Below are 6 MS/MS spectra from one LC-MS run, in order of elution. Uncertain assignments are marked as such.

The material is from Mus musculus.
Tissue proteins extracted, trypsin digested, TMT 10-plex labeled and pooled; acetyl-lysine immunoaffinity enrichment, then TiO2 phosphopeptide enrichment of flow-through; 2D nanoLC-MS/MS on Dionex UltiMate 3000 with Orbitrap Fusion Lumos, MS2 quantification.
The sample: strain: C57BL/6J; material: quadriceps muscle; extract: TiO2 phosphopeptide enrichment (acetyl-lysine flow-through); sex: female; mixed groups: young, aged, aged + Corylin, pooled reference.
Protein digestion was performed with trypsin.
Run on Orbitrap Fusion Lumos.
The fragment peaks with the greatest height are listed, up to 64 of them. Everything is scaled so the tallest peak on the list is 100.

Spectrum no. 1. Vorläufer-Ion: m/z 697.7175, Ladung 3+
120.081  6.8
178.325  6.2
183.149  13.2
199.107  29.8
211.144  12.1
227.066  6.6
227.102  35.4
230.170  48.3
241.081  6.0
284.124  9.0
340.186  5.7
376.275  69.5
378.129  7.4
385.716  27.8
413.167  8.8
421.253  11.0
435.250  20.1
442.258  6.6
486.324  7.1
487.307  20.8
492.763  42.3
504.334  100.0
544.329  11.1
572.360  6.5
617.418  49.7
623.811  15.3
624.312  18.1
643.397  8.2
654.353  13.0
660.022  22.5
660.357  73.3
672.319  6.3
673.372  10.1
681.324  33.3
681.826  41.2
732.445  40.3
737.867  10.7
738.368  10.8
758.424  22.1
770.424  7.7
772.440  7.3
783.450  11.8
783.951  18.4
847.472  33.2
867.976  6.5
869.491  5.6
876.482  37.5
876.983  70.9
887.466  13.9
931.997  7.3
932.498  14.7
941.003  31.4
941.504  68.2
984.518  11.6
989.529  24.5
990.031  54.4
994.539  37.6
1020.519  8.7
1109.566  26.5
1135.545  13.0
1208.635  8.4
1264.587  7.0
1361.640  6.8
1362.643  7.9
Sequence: IPEGEK[TMT6plex]VDFDDIQK[TMT6plex] (0.99)
Ions assigned:
120.08,Imm-F
183.15,a2
199.11,internal PE-CO
211.14,b2
227.10,internal PE
230.17,whole tag
284.12,internal PEG
340.19,b3
376.28,y1
378.13,internal DFD
413.17,internal PEGE
442.26,b6^2+
486.32,y2-H2O
487.31,y2-NH3
504.33,y2
544.33,internal GEK[TMT6plex]
572.36,internal K[TMT6plex]VD
617.42,y3
643.40,internal GEK[TMT6plex]V
660.02,y13^3+
673.37,internal EGEK[TMT6plex]
732.45,y4
737.87,b11^2+
738.37,b11^2+ iso1
770.42,internal PEGEK[TMT6plex]
783.45,y9^2+
783.95,y9^2+ iso1
847.47,y5
867.98,y11-NH3^2+
869.49,internal PEGEK[TMT6plex]V
876.48,y11^2+
876.98,y11^2+ iso1
932.00,y12-H2O^2+
932.50,y12-NH3^2+
941.00,y12^2+
941.50,y12^2+ iso1
989.53,y13^2+
990.03,y13^2+ iso1
994.54,y6
1109.57,y7
1208.64,y8

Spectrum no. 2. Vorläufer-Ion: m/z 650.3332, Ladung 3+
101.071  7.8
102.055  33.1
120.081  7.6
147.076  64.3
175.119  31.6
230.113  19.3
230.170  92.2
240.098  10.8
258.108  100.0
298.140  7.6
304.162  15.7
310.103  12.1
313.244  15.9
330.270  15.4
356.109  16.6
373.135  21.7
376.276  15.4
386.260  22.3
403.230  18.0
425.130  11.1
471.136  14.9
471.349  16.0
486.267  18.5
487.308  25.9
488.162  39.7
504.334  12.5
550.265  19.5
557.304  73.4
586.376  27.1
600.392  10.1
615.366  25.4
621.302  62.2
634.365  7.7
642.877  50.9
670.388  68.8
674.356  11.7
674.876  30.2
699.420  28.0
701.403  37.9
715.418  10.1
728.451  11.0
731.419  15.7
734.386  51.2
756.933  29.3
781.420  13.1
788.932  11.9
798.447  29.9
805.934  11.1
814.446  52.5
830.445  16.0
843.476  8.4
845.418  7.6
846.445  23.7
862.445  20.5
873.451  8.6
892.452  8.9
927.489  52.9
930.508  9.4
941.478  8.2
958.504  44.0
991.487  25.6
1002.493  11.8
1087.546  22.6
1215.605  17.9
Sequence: [TMT6plex]-GQDDLK[Lactyl]EQLAM[Oxidation]VER (0.75)
Ions assigned:
101.07,Imm-Q
102.06,Imm-E
175.12,y1
230.17,whole tag
304.16,y2
403.23,y3
486.27,y4-CH4SO
550.27,y4
557.30,y5-CH4SO
621.30,y5
670.39,y6-CH4SO
734.39,y6
798.45,y7-CH4SO
845.42,y7-NH3
862.45,y7
927.49,y8-CH4SO
930.51,a6
941.48,b6-NH3
958.50,b6
991.49,y8
1087.55,b7
1215.61,b8

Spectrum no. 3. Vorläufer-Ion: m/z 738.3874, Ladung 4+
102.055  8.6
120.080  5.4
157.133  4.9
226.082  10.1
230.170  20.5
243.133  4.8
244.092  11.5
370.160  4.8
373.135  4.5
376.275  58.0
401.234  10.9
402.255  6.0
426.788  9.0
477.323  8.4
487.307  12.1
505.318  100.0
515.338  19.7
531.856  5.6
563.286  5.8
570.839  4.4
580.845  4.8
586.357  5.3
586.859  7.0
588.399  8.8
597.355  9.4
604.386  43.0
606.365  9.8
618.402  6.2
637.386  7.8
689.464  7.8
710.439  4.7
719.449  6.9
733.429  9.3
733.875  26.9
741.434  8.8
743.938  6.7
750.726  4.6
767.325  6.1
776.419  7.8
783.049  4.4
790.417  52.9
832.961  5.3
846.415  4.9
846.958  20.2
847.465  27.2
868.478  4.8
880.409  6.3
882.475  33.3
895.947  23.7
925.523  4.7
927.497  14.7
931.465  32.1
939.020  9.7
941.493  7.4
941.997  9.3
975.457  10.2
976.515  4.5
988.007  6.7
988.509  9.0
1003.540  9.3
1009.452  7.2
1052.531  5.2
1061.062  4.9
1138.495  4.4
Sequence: [TMT6plex]-ATLPEADGERQS[Phospho]ILAIQ[Deamidated]NEVEK[TMT6plex] (0.70) / [TMT6plex]-ATLPEADGERQS[Phospho]ILAIQNEVEK[TMT6plex] at M+1 (0.20)
Ions assigned for the leading candidate:
102.06,Imm-E
230.17,whole tag
243.13,internal IQ[Deamidated]
244.09,internal Q[Deamidated]N
373.14,internal Q[Deamidated]NE
376.28,y1
402.26,b2
487.31,y2-H2O
505.32,y2
515.34,b3
604.39,y3
733.43,y4
733.88,prec-H2O^4+
741.43,b5
790.42,b13-H3PO4^2+
846.96,b14-H3PO4^2+
847.47,y5
882.48,b15-H3PO4^2+
895.95,b14^2+
927.50,b7
931.47,b15^2+
939.02,b16-H3PO4^2+
976.52,y6
988.01,b16^2+
988.51,b16^2+ iso1
1003.54,b17-H3PO4^2+
1052.53,b17^2+

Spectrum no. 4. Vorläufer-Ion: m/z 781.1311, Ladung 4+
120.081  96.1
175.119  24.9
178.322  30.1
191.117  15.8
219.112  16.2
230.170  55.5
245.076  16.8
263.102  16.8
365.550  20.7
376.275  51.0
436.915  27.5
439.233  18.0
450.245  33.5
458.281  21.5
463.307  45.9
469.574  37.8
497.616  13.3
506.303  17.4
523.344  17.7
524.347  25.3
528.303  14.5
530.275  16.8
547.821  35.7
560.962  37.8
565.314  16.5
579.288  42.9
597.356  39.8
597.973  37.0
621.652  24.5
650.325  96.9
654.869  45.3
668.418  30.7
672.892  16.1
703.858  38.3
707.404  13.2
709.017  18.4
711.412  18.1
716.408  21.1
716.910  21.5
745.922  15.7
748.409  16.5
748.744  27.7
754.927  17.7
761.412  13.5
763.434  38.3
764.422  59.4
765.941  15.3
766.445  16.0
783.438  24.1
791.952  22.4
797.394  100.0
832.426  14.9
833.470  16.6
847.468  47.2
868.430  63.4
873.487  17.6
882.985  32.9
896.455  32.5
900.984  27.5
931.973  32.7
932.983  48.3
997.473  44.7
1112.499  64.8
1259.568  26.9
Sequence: [TMT6plex]-TGHQ[Deamidated]K[TMT6plex]T[Phospho]VDLSGQAFDEAFAEFQR (0.90)
Ions assigned:
120.08,Imm-F
175.12,y1
191.12,internal AF-CO
219.11,internal AF
230.17,whole tag
245.08,internal DE
263.10,internal FD
450.25,y3
469.57,b8^3+
506.30,b5^2+
547.82,b6-H3PO4^2+
579.29,y4
597.36,b7-H3PO4^2+
597.97,b12^3+
621.65,b13^3+
650.33,y5
654.87,b8-H3PO4^2+
703.86,b8^2+
709.02,b15^3+
711.41,b9-H3PO4^2+
754.93,b10-H3PO4^2+
783.44,b11-H3PO4^2+
797.39,y6
832.43,b11^2+
847.47,b12-H3PO4^2+
868.43,y7
882.99,b13-H3PO4^2+
896.46,b12^2+
931.97,b13^2+
997.47,y8
1112.50,y9
1259.57,y10

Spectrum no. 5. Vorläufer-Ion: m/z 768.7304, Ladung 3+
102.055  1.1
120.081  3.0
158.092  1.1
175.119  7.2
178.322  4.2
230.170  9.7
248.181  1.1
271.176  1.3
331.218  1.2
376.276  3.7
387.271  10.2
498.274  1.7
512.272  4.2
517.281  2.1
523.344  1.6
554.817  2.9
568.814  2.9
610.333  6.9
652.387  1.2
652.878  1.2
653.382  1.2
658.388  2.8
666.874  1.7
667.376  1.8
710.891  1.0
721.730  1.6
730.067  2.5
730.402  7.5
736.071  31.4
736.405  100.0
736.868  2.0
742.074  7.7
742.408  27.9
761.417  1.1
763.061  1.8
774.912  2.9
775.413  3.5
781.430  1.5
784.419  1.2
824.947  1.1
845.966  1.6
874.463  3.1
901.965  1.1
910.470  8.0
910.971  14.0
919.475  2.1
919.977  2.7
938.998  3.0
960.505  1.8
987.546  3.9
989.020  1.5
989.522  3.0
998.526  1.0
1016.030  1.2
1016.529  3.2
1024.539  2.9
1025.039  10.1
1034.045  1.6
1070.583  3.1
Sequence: [TMT6plex]-TGEC[Methylthio]K[TMT6plex]ITLS[Phospho]Q[Deamidated]VGDVLR (0.70) / [TMT6plex]-TGEC[Methylthio]K[TMT6plex]IT[Phospho]LSQVGDVLR at M+1 (0.10)
Ions assigned for the leading candidate:
102.06,Imm-E
158.09,y1-NH3
175.12,y1
230.17,whole tag
271.18,y2-NH3
331.22,b1
387.27,y3
512.27,b5^2+
517.28,b3
568.81,b6^2+
610.33,b7-H2O^2+
658.39,y6
666.87,b8-H2O^2+
667.38,b8-H2O^2+ iso1
736.07,prec-H3PO4^3+
763.06,prec-NH3^3+
774.91,b10-H3PO4^2+
775.41,b10-H3PO4^2+ iso1
910.47,b13-H3PO4^2+
910.97,b13-H3PO4^2+ iso1
1070.58,y10-H3PO4

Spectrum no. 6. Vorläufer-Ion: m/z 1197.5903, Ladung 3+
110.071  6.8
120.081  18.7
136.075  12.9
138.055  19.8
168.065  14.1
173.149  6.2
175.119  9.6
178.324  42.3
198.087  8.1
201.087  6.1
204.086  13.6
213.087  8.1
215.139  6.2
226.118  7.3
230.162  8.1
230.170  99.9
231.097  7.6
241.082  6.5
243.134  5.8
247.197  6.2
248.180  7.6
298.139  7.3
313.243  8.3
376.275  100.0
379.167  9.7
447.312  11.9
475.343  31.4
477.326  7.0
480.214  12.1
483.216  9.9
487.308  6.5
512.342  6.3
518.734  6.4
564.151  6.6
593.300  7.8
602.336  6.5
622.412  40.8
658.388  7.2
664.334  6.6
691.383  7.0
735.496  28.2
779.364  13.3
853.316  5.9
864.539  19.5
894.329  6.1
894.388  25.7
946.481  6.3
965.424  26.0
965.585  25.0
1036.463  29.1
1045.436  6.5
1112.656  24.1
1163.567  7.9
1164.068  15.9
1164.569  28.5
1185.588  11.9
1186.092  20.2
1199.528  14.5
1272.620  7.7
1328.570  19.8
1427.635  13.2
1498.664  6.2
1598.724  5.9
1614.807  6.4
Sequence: [TMT6plex]-C[Methylthio]TLADDAAYEVAVQDEK[TMT6plex]C[Methylthio]FTELFVK[TMT6plex] at M+3 (0.80) / [TMT6plex]-C[Methylthio]TLADDAAYEVAVQ[Deamidated]DEK[TMT6plex]C[Methylthio]FTELFVK[TMT6plex] at M+2 (0.15)
Ions assigned for the leading candidate:
120.08,Imm-F
136.08,Imm-Y
213.09,internal TE-H2O
215.14,internal TL
230.17,whole tag
231.10,internal TE
243.13,internal EL
376.28,y1
379.17,b1
475.34,y2
480.21,b2
487.31,internal EK[TMT6plex]
593.30,b3
602.34,internal DEK[TMT6plex]
622.41,y3
664.33,b4
735.50,y4
779.36,b5
864.54,y5
894.39,b6
965.42,b7
965.59,y6
1036.46,b8
1112.66,y7
1164.07,b17^2+
1164.57,b17^2+ iso1
1199.53,b9
1328.57,b10
1427.64,b11
1498.66,b12